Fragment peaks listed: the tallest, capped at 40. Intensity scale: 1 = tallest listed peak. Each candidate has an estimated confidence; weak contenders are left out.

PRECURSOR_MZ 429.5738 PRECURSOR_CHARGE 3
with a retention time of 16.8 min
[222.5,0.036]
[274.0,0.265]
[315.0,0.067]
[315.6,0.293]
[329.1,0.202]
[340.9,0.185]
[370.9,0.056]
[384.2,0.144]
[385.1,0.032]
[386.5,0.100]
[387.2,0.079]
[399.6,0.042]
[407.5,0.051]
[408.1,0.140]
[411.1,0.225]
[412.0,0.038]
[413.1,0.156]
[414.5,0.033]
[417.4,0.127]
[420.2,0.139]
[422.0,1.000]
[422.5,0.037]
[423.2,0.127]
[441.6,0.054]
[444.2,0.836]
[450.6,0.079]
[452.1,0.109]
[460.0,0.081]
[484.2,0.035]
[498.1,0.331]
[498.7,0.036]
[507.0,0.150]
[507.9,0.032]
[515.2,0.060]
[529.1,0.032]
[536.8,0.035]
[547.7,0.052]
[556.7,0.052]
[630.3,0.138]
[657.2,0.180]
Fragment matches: y2 at 274.0, y6^2 at 315.6, b7^2 at 329.1, b4 at 384.2, b4 isotope at 385.1, b8^2 at 386.5, y3 at 387.2, b9-H2O^2 at 413.1, b9^2 at 422.0, y4 at 444.2, b10^2 at 450.6, y9^2 at 452.1, b11-H2O^2 or y5-NH3 at 498.1, b11^2 at 507.0, y5 at 515.2, b12^2 at 556.7, y6 at 630.3, b7 at 657.2
Candidates:
1. KAAISGEN[Deamidated]AGLVR [95%]
Mods: deamidation on N8
Elemental formula: C54H95N17O19
Monoisotopic mass: 1285.6990 Da
Mass error: +0.4 ppm
Share of listed intensity explained: 72%
Residues the ladder does not order: K1-I4, S5-E7

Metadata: Sample source (organism): Homo sapiens. Digestion of the proteins employed trypsin. The instrument used was LTQ Orbitrap Velos. Low-resolution MS/MS; allow 0.5 m/z on fragment masses.